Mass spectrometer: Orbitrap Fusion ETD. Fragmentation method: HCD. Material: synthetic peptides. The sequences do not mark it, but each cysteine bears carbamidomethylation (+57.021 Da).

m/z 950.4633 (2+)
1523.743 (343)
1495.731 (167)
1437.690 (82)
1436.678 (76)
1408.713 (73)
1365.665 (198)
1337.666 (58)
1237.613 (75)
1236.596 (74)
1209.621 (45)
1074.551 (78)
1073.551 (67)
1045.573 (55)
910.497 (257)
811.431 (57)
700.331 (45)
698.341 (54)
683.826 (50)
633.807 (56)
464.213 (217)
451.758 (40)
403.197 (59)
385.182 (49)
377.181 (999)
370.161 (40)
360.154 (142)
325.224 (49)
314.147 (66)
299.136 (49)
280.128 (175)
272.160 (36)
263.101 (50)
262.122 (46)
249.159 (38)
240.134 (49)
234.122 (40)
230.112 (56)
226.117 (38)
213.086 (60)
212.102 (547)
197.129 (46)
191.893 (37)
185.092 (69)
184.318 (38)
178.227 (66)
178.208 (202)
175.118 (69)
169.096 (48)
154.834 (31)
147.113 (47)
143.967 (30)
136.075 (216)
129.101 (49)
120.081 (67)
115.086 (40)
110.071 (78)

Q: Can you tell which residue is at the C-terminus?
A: Phenylalanine, written F.

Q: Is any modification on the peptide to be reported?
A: No, there is none to report.

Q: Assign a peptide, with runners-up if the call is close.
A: VPTERDLVYYEASPNF (prob. 0.99)

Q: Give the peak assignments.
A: y2 (280.13) | y3 (377.18) | y4 (464.21) | b2 (197.13) | b6 (698.34) | b7 (811.43) | b8 (910.50) | b9 (1073.55) | b10 (1236.60) | b11 (1365.67) | b12 (1436.68) | b13 (1523.74) | y2-H2O (262.12) | y2-NH3 (263.10) | y3-NH3 (360.15) | a9 (1045.57) | a11 (1337.67) | a12 (1408.71) | a13 (1495.73) | internal SP (185.09) | internal PN (212.10) | internal SPN (299.14) | imm F (120.08) | imm Y (136.08) | b9+i (1074.55) | b10+i (1237.61) | b12+i (1437.69)